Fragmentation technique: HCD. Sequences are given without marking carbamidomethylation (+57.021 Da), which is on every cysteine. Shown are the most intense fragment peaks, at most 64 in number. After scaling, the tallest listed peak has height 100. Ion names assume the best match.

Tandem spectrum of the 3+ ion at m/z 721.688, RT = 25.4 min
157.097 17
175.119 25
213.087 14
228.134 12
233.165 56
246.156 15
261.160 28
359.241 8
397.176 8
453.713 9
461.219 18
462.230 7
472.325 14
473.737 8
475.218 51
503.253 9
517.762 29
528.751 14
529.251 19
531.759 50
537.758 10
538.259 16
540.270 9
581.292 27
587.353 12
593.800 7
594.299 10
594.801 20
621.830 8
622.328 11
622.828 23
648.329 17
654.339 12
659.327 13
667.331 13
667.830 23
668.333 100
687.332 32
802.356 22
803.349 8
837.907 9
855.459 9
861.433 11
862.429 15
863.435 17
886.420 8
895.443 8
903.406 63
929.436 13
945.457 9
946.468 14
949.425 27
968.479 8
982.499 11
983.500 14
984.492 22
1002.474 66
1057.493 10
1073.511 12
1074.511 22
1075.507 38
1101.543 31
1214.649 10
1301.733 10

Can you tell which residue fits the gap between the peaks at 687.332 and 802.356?
Subtraction gives 115.024, which matches the residue mass of aspartate (D) (115.027).

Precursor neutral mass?
2162.042 Da, i.e. (m/z − 1.00728) × 3.

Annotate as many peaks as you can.
175.119: y1
687.332: y5
802.356: y6
903.406: y7
1002.474: y8
1101.543: y9
837.907: y14^2
157.097: b2
228.134: b3
949.425: b9
475.218: b9^2
531.759: b10^2
581.292: b11^2
667.830: y11-NH3^2
886.420: y15-NH3^2

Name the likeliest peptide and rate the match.
GVAFNHEGHLVVTDFNNHR
Match confidence: 0.99

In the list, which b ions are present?
b2, b3, b9, b10 and b11.

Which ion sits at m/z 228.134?
The ion observed at m/z 228.134 is b3. It represents the first 3 residues (GVA), charge 1+.

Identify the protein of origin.
E3 ubiquitin-protein ligase TRIM71 (TRIM71, Q2Q1W2), residues 752 to 770.

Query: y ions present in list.
y1, y5, y6, y7, y8, y9 and y14.